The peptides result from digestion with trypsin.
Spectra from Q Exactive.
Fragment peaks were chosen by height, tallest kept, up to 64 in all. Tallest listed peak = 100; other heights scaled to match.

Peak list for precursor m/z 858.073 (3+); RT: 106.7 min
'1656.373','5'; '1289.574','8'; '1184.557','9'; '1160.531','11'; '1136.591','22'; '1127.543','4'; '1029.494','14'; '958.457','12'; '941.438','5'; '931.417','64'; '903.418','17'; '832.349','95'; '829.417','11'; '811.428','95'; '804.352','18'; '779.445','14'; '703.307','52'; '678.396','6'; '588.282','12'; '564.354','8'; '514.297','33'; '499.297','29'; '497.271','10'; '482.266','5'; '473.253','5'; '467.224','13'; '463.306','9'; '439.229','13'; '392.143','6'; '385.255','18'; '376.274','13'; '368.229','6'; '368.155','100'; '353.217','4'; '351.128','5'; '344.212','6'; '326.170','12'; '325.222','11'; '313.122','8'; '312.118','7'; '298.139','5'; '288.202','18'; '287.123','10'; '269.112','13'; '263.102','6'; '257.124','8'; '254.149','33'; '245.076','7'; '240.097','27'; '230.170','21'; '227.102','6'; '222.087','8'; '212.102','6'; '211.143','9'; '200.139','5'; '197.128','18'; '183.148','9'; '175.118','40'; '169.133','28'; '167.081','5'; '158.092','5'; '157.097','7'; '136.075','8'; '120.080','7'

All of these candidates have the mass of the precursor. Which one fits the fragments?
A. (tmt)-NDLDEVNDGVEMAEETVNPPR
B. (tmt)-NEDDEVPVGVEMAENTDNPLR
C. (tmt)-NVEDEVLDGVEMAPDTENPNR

The answer is B. The b and y ions that match come to 3 for A, 17 for B and 2 for C.

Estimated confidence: confident
Peak labels: y1-17 at 158.092, y1 at 175.118, cleaved tag at 230.170, int. PVG at 254.149, y2 at 288.202, int. EVP at 326.170, b1 at 344.212, int. VPVG at 353.217, y3-17 at 368.229, y3 at 385.255, b2 at 473.253, y4-17 at 482.266, y4 at 499.297, b3 at 588.282, b4 at 703.307, a5 at 804.352, y7 at 829.417, b5 at 832.349, a6 at 903.418, b6 at 931.417, y8 at 958.457, y9 at 1029.494, b8 at 1127.543, y10 at 1160.531, b9 at 1184.557, y11 at 1289.574